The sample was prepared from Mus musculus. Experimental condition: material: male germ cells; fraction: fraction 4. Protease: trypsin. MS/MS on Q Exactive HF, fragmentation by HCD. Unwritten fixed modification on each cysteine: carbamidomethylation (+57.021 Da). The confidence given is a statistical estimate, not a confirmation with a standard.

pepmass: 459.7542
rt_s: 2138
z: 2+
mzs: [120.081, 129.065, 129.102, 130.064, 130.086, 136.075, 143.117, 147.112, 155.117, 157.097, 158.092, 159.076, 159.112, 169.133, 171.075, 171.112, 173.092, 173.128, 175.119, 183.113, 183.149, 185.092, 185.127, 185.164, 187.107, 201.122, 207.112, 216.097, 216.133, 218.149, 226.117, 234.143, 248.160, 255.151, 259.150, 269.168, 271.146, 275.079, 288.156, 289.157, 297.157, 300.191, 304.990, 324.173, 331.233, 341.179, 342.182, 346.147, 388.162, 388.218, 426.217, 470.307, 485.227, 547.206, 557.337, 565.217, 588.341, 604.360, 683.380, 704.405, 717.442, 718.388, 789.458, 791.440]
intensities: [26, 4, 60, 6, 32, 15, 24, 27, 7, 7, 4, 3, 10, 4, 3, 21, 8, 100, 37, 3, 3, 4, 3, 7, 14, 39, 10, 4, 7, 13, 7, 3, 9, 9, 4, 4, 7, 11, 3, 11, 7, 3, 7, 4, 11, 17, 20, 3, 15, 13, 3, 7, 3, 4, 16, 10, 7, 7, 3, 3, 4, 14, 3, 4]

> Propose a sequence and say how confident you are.
1. SLNCIIAK [0.98]

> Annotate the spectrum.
{"y1-H2O": 129.102, "y1-NH3": 130.086, "y1": 147.112, "a2": 173.128, "b2-H2O": 183.113, "b2": 201.122, "y2": 218.149, "b3-H2O": 297.157, "y3": 331.233, "int. LNC": 388.162, "y6": 718.388}

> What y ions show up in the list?
y1, y2, y3 and y6.

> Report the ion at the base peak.
For m/z 173.128, the assignment is a2: the first 2 residues (SL), charge 1+, minus CO.

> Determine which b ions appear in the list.
b2.

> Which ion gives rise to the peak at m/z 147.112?
m/z 147.112 is labelled y1, which refers to the last residue (K), charge 1+.